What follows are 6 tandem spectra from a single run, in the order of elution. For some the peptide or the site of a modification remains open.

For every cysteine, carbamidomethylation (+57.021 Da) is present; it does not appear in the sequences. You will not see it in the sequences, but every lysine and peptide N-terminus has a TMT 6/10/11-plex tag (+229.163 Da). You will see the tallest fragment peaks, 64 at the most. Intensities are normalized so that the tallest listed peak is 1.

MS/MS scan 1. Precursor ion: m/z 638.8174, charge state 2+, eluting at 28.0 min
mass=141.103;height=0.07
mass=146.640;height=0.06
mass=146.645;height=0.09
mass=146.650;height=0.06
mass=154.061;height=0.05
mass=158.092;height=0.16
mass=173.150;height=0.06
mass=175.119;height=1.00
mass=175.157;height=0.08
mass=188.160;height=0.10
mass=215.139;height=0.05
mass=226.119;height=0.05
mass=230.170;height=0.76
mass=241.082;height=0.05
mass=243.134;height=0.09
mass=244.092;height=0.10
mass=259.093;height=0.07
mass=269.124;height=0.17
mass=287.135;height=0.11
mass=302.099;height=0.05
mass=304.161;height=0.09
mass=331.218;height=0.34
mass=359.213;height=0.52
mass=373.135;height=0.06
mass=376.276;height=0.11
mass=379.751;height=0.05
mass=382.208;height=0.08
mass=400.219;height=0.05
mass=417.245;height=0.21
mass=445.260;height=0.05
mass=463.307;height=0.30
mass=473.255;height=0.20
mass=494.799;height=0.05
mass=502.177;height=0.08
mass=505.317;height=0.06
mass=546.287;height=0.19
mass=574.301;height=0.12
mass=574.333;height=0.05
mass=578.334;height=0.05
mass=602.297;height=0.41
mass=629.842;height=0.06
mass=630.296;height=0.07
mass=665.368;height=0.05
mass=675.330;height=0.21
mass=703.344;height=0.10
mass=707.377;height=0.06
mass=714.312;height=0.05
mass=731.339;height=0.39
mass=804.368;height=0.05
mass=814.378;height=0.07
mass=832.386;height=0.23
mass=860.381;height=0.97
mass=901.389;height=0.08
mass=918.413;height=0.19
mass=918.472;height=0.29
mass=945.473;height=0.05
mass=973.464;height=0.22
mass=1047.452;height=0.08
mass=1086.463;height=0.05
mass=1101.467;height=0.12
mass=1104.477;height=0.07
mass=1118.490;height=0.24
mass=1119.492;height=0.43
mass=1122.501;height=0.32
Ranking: {"ENEEELER": 0.99}
Backbone bonds with an ion: 7 of 7
Species: Mus musculus
Peak identities: 175.12 y1, 304.16 y2, 417.25 y3, 546.29 y4, 675.33 y5, 804.37 y6, 918.41 y7, 359.21 b1, 473.26 b2, 602.30 b3, 731.34 b4, 860.38 b5, 973.46 b6, 158.09 y1-NH3, 287.14 y2-NH3, 400.22 y3-NH3, 901.39 y7-NH3, 714.31 b4-NH3, 331.22 a1, 445.26 a2, 574.30 a3, 703.34 a4, 832.39 a5, 945.47 a6, 630.30 parent-NH3²⁺, 215.14 internal EL-CO, 241.08 internal EE-H2O, 243.13 internal EL, 244.09 internal NE, 259.09 internal EE, 373.14 internal NEE, 502.18 internal NEEE, 230.17 tag ion

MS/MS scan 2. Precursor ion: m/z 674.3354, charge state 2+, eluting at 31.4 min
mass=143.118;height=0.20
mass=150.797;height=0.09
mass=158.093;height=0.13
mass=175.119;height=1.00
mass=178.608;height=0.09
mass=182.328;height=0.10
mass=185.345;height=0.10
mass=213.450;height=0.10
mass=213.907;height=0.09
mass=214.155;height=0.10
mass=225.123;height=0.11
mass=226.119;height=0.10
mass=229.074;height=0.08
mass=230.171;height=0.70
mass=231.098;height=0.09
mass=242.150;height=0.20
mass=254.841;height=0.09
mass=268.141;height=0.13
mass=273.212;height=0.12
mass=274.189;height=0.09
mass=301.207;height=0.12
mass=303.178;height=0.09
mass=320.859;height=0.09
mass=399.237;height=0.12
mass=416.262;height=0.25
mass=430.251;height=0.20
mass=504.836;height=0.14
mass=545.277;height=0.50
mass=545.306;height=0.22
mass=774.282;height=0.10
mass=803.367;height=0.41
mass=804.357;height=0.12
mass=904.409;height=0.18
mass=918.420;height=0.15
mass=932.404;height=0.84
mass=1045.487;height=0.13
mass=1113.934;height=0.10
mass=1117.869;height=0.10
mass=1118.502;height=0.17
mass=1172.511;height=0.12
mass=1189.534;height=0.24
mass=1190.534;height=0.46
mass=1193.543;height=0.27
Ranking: {"AEDEEELQR": 0.99}
Backbone bonds with an ion: 7 of 8
Species: Mus musculus
Peak identities: 175.12 y1, 303.18 y2, 416.26 y3, 545.31 y4, 918.42 y7, 301.21 b1, 430.25 b2, 545.28 b3, 803.37 b5, 932.40 b6, 1045.49 b7, 158.09 y1-NH3, 399.24 y3-NH3, 273.21 a1, 904.41 a6, 214.16 internal LQ-CO, 242.15 internal LQ, 230.17 tag ion

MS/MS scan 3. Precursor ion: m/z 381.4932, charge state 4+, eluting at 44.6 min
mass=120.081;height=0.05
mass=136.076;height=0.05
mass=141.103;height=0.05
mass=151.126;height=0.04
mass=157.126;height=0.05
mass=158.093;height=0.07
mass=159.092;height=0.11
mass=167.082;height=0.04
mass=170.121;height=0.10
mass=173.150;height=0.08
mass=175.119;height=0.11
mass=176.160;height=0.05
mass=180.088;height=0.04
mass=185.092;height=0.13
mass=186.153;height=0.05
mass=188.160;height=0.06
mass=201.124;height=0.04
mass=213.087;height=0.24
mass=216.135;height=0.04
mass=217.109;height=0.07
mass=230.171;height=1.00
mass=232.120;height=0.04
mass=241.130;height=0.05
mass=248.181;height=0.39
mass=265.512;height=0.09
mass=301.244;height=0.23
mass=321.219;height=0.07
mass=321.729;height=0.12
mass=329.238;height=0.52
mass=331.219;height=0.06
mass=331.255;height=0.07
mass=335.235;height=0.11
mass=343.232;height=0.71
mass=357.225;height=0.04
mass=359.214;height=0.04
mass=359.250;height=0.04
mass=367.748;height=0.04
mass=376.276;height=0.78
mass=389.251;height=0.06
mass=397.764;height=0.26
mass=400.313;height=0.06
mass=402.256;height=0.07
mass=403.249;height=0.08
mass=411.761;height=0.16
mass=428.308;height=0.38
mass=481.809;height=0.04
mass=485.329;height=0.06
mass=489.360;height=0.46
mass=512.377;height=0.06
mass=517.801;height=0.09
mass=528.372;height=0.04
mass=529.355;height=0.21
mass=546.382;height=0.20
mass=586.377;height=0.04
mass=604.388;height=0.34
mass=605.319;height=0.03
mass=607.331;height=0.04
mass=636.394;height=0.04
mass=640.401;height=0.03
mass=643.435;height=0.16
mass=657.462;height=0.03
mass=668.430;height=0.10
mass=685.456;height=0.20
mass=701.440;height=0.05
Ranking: {"VVTRHPDLK": 0.99}
Backbone bonds with an ion: 8 of 8
Species: Mus musculus
Peak identities: 376.28 y1, 489.36 y2, 604.39 y3, 701.44 y4, 329.24 b1, 428.31 b2, 529.36 b3, 685.46 b4, 343.23 b4²⁺, 411.76 b5²⁺, 517.80 b7²⁺, 359.25 y1-NH3, 586.38 y3-H2O, 668.43 b4-NH3, 403.25 b5-NH3²⁺, 301.24 a1, 400.31 a2, 657.46 a4, 185.09 internal PD-CO, 201.12 internal VT, 213.09 internal PD, 357.23 internal VTR, 230.17 tag ion

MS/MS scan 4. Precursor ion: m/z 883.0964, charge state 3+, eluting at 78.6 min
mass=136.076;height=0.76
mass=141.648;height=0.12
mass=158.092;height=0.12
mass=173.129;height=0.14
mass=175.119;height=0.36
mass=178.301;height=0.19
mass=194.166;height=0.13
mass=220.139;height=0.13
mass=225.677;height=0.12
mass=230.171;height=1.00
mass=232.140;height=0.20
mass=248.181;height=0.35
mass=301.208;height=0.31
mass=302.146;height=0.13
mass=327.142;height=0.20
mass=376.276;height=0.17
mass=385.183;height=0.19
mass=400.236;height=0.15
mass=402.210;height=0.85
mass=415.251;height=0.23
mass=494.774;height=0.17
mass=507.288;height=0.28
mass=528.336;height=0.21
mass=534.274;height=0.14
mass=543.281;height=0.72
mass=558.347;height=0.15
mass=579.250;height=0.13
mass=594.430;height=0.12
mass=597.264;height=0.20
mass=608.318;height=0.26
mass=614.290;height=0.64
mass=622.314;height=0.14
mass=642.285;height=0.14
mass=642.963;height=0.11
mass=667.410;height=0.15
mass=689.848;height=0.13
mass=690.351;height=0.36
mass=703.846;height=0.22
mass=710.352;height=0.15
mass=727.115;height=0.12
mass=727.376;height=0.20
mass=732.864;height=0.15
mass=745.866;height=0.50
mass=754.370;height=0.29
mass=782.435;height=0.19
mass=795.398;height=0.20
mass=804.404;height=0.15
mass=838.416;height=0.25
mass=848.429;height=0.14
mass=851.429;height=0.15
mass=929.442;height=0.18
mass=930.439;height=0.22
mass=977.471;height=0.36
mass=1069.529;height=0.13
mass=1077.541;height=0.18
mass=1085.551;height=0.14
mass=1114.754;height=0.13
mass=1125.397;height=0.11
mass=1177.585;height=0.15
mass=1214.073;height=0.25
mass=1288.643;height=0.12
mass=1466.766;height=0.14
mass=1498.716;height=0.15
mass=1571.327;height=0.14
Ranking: {"ANIRDNGDGTYTVSYLPDM[Oxidation]SGR": 0.90}
Backbone bonds with an ion: 10 of 21
Species: Mus musculus
Peak identities: 175.12 y1, 232.14 y2, 301.21 b1, 415.25 b2, 528.34 b3, 400.24 b5²⁺, 1085.55 b8, 543.28 b8²⁺, 622.31 b10²⁺, 703.85 b11²⁺, 754.37 b12²⁺, 158.09 y1-NH3, 302.15 y3-NH3, 402.21 y4-CH4SO, 614.29 y6-CH4SO, 727.38 y7-CH4SO, 977.47 y9-CH4SO, 1177.59 y11-CH4SO, 1498.72 y14-CH4SO, 667.41 b4-NH3, 782.44 b5-NH3, 534.27 b8-H2O²⁺, 745.87 b12-NH3²⁺, 795.40 b13-NH3²⁺, 838.42 b14-H2O²⁺, 136.08 immonium Y, 230.17 tag ion

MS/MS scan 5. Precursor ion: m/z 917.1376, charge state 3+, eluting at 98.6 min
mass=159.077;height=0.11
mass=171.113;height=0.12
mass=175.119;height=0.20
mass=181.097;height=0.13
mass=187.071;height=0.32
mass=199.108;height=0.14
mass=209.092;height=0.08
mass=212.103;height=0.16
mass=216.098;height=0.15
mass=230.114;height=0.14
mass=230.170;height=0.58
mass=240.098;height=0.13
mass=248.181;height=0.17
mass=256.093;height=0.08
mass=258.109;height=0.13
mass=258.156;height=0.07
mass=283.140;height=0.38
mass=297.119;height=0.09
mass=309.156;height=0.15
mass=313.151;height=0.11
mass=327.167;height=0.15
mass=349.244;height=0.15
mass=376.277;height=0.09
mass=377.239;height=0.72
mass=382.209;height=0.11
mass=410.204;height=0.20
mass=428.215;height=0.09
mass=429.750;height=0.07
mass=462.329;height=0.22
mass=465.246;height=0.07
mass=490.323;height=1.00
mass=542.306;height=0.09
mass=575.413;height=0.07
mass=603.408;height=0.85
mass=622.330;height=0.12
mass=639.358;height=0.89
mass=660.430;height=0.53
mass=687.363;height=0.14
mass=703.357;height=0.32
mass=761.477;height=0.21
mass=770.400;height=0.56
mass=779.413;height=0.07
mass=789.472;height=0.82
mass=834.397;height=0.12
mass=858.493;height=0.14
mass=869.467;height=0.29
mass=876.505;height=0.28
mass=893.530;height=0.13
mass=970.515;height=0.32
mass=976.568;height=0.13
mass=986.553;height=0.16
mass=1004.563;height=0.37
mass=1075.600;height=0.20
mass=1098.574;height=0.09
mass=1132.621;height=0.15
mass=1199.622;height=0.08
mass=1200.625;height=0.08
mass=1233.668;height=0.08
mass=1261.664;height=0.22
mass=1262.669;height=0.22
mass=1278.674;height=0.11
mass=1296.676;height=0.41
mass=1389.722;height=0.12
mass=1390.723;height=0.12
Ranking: {"FIIGESQAGEQPTQTVM[Oxidation]PGQVMR": 0.50, "FIIGESQAGEQPTQTVMPGQVM[Oxidation]R": 0.45}
Species: Mus musculus
Peak identities for the leading candidate: 175.12 y1, 687.36 y6, 834.40 y7, 377.24 b1, 490.32 b2, 603.41 b3, 660.43 b4, 789.47 b5, 876.51 b6, 1004.56 b7, 1075.60 b8, 1132.62 b9, 1261.66 b10, 1389.72 b11, 770.40 y7-CH4SO, 869.47 y8-CH4SO, 970.52 y9-CH4SO, 1098.57 y10-CH4SO, 1199.62 y11-CH4SO, 1296.68 y12-CH4SO, 858.49 b6-H2O, 986.55 b7-H2O, 349.24 a1, 462.33 a2, 575.41 a3, 761.48 a5, 976.57 a7, 1233.67 a10, 159.08 internal GE-CO, 171.11 internal IG, 181.10 internal PT-H2O, 187.07 internal GE, 199.11 internal PT, 212.10 internal TQ-H2O, 216.10 internal SQ, 230.11 internal TQ, 240.10 internal EQ-H2O, 258.11 internal EQ, 283.14 internal PGQ, 309.16 internal QPT-H2O, 327.17 internal QPT, 382.21 internal PGQV, 428.22 internal PTQT, 230.17 tag ion, 1200.63 y11-CH4SO+i, 1262.67 b10+i, 1390.72 b11+i

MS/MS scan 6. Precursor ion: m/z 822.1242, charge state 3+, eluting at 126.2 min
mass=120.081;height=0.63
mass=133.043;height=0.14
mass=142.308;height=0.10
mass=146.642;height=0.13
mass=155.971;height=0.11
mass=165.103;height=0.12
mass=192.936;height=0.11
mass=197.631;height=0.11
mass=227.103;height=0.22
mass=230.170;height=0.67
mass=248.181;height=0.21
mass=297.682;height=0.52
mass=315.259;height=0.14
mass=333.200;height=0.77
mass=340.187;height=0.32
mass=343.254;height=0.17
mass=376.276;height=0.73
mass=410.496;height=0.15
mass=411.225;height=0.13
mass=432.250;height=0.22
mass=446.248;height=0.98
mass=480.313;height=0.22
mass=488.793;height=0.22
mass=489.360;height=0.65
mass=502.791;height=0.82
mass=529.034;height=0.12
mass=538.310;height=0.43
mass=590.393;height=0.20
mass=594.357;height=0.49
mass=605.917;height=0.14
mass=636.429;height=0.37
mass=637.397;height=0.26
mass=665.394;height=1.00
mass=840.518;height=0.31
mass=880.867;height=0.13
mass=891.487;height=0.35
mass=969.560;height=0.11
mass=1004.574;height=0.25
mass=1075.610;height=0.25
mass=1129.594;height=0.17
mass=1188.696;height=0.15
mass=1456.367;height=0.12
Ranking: {"IHNAPELALFCEGFFLK": 0.99}
Backbone bonds with an ion: 14 of 16
Species: Mus musculus
Peak identities: 376.28 y1, 489.36 y2, 636.43 y3, 840.52 y5, 969.56 y6, 1129.59 y7, 343.25 b1, 480.31 b2, 594.36 b3, 297.68 b3²⁺, 665.39 b4, 333.20 b4²⁺, 891.49 b6, 446.25 b6²⁺, 1004.57 b7, 502.79 b7²⁺, 1075.61 b8, 538.31 b8²⁺, 1188.70 b9, 315.26 a1, 637.40 a4, 227.10 internal PE, 340.19 internal PEL, 411.23 internal APEL, 120.08 immonium F, 133.04 immonium C(cam), 230.17 tag ion

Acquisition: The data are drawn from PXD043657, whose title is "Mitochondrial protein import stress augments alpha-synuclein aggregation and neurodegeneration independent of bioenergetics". Origin (species): Mus musculus. Recorded for this sample: material: spinal cord, Triton X-100 insoluble fraction; extract: 0.5% Triton X-100 insoluble fraction. The peptides come from proteins digested with trypsin. Source instrument: Orbitrap Fusion Lumos.